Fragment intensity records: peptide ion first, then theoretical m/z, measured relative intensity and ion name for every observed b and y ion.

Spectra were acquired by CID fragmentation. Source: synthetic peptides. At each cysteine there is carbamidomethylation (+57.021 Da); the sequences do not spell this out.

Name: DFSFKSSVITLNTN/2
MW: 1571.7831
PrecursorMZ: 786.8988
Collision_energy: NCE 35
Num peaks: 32
234.108 2 y2
348.151 11 y3
350.135 2 b3
449.719 2 b8^2
461.235 9 y4
497.203 3 b4
506.261 1 b9^2
538.801 3 y10^2
556.785 4 b10^2
562.283 47 y5
612.335 6 y11^2
613.327 7 b11^2
625.298 6 b5
655.851 27 y12^2
670.348 14 b12^2
675.367 48 y6
712.330 16 b6
720.872 90 b13^2
729.385 9 y13^2
774.436 5 y7
799.362 5 b7
861.468 2 y8
898.430 38 b8
948.500 9 y9
1011.515 100 b9
1076.595 5 y10
1112.562 26 b10
1223.663 3 y11
1225.646 48 b11
1310.695 6 y12
1339.689 13 b12
1440.737 2 b13

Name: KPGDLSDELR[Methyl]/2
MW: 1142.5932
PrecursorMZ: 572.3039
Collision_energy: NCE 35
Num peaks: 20
189.135 9 y1
226.155 14 b2
283.176 2 b3
302.219 29 y2
373.706 2 y6^2
398.203 22 b4
421.698 1 b8^2
431.261 39 y3
508.256 100 y9^2
511.287 6 b5
546.288 7 y4
598.320 2 b6
633.320 28 y5
713.346 29 b7
746.404 49 y6
842.389 21 b8
861.431 16 y7
918.453 52 y8
955.473 12 b9
1015.505 73 y9

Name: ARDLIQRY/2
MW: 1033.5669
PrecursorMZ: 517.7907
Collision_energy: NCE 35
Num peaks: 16
182.081 6 y1
228.146 25 b2
285.174 4 b5^2
338.182 17 y2
343.172 72 b3
349.203 1 b6^2
404.222 5 y6^2
427.254 81 b7^2
456.257 26 b4
466.241 48 y3
482.272 12 y7^2
569.341 85 b5
579.325 41 y4
692.409 100 y5
697.399 70 b6
807.436 89 y6

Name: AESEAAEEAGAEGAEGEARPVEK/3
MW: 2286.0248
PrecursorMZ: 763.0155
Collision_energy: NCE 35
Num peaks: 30
288.119 3 b3
414.732 1 y7^2
417.162 2 b4
443.243 1 y8^2
472.277 3 y4
488.199 5 b5
543.283 2 y10^2
559.236 6 b6
571.794 5 y11^2
636.315 3 y12^2
671.833 8 y13^2
688.278 5 b7
699.415 7 y6
700.344 27 y14^2
735.863 15 y15^2
800.384 22 y16^2
817.321 3 b8
864.905 39 y17^2
885.479 1 y8
888.358 5 b9
900.424 52 y18^2
908.385 1 b19^2
935.943 44 y19^2
945.380 1 b10
1000.464 13 y20^2
1014.521 3 y9
1043.980 100 y21^2
1070.967 4 b22^2
1108.501 1 y22^2
1145.459 1 b12

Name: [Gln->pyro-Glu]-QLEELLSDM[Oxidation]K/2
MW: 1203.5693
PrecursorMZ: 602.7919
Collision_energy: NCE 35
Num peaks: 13
225.123 3 b2
294.148 4 y2
354.166 11 b3
409.175 17 y3
483.209 42 b4
490.734 5 y8^2
496.207 100 y4
609.291 15 y5
709.377 60 b6
722.375 13 y6
796.409 13 b7
851.418 8 y7
1058.471 4 b9

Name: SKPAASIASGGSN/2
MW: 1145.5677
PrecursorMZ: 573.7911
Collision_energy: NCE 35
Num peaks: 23
216.134 22 b2
220.093 3 y2
277.114 3 y3
334.136 7 y4
384.224 6 b4
421.168 22 y5
435.738 1 b10^2
455.261 24 b5
464.248 3 b11^2
492.205 41 y6
507.764 26 b12^2
530.275 12 y12^2
542.293 24 b6
605.289 14 y7
655.377 37 b7
692.321 30 y8
726.414 32 b8
763.358 8 y9
813.446 20 b9
870.468 7 b10
927.489 11 b11
931.448 100 y11
1014.521 23 b12

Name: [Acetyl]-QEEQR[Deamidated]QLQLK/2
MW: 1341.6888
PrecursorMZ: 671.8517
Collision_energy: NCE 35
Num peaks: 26
260.197 27 y2
300.119 5 b2
315.203 1 y5^2
357.656 3 b5^2
388.255 41 y3
393.745 3 y6^2
421.686 1 b6^2
429.162 15 b3
457.775 5 y7^2
478.228 3 b7^2
501.340 43 y4
522.296 9 y8^2
542.257 14 b8^2
557.220 22 b4
586.817 63 y9^2
598.799 20 b9^2
629.398 100 y5
714.305 10 b5
786.483 24 y6
842.364 29 b6
914.542 24 y7
955.448 57 b7
1043.584 14 y8
1083.506 25 b8
1172.627 13 y9
1196.591 60 b9

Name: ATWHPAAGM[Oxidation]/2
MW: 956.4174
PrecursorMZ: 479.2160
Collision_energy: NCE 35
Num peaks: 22
166.053 24 y1
173.092 23 b2
223.075 34 y2
248.619 5 b4^2
294.112 20 y3
297.145 2 b5^2
332.664 1 b6^2
359.171 4 b3
365.149 11 y4
368.182 2 b7^2
393.174 48 y7^2
396.693 3 b8^2
443.697 36 y8^2
462.202 100 y5
496.230 66 b4
593.283 3 b5
599.261 26 y6
664.320 30 b6
735.357 60 b7
785.340 93 y7
792.379 44 b8
886.388 1 y8

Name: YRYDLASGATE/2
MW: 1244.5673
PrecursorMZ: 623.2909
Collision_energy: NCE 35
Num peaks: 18
249.108 40 y2
320.172 7 b2
377.167 4 y4
435.211 1 b7^2
464.199 34 y5
483.235 5 b3
499.241 25 b9^2
535.236 26 y6
549.764 68 b10^2
598.262 9 b4
648.320 5 y7
711.346 24 b5
763.347 2 y8
782.383 62 b6
869.415 35 b7
926.437 19 b8
997.474 100 b9
1098.521 29 b10

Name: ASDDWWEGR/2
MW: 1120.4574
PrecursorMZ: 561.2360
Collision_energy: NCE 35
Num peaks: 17
175.119 2 y1
232.140 23 y2
274.103 5 b3
361.183 42 y3
367.174 3 y5^2
389.130 19 b4
482.201 8 y7^2
525.717 13 y8^2
547.262 100 y4
575.210 25 b5
733.342 42 y5
761.289 15 b6
848.369 21 y6
890.332 15 b7
947.353 3 b8
963.396 35 y7
1050.427 2 y8

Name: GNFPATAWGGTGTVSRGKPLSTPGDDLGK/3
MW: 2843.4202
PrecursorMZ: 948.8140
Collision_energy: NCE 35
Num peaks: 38
317.218 3 y3
319.140 3 b3
432.245 6 y4
588.278 3 b6
642.843 1 y13^2
659.315 3 b7
701.346 9 y7
720.894 1 y14^2
764.410 3 y15^2
780.881 1 b16^2
802.394 3 y8
809.392 1 b17^2
813.944 3 y16^2
845.394 4 b8
864.468 4 y17^2
873.440 13 b18^2
889.426 4 y9
892.979 25 y18^2
902.416 4 b9
921.966 6 b19^2
972.013 9 y20^2
978.508 3 b20^2
1000.524 40 y21^2
1022.024 3 b21^2
1060.485 1 b11
1072.548 1 b22^2
1093.564 60 y22^2
1099.563 21 y11
1129.082 28 y23^2
1179.606 24 y24^2
1207.098 4 b25^2
1215.125 15 y25^2
1263.651 100 y26^2
1264.612 66 b26^2
1284.679 3 y13
1321.154 4 b27^2
1337.185 4 y27^2
1349.665 3 b28^2

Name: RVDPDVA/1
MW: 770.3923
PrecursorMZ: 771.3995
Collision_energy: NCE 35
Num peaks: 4
256.177 2 b2
371.204 100 b3
583.283 51 b5
682.352 7 b6

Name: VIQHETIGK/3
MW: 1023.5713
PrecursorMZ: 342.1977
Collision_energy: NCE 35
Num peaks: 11
147.113 2 y1
204.134 3 y2
213.160 36 b2
239.642 3 b4^2
304.164 3 b5^2
317.218 3 y3
406.717 100 y7^2
418.266 5 y4
463.259 93 y8^2
547.309 5 y5
684.367 3 y6